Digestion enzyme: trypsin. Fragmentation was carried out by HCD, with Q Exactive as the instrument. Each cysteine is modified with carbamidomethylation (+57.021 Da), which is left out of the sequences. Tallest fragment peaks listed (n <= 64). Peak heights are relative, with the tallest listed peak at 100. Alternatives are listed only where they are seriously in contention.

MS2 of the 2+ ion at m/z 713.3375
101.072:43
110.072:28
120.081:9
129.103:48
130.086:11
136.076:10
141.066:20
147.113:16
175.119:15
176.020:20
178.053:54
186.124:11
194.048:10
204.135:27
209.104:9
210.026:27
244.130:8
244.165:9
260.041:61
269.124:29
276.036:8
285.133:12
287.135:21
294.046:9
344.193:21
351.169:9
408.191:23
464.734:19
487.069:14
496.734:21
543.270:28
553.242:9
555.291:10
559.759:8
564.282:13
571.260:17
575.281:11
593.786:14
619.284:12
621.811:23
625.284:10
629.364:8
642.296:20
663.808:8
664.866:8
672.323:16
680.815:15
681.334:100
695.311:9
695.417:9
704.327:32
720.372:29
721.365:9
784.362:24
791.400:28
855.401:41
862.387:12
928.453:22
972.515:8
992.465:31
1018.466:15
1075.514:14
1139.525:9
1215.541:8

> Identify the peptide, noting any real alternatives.
1) GTQFHAGYGVGM[Oxidation]GK (99%)

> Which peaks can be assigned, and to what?
147.113 is y1; 204.135 is y2; 351.169 is y3; 408.191 is y4; 564.282 is y6; 784.362 is y8; 855.401 is y9; 992.465 is y10; 496.734 is y10(2+); 1139.525 is y11; 287.135 is b3; 571.260 is b5; 642.296 is b6; 862.387 is b8; 1018.466 is b10; 1075.514 is b11; 129.103 is y1-18; 130.086 is y1-17; 186.124 is y2-18; 344.193 is y4-64; 720.372 is y8-64; 791.400 is y9-64; 464.734 is y10-64(2+); 141.066 is b2-18; 269.124 is b3-18; 553.242 is b5-18; 625.284 is b6-17; 543.270 is a5; 681.334 is precursor-64(2+); 704.327 is precursor-18(2+); 101.072 is imm(Q); 110.072 is imm(H); 120.081 is imm(F); 136.076 is imm(Y)

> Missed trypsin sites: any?
No missed cleavages.

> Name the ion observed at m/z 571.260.
Peak at m/z 571.260, assigned b5: the first 5 residues (GTQFH), charge 1+.

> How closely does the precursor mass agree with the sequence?
Calc. m/z 713.3326, error +6.8 ppm.

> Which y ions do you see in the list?
y1, y2, y3, y4, y6, y8, y9, y10 and y11.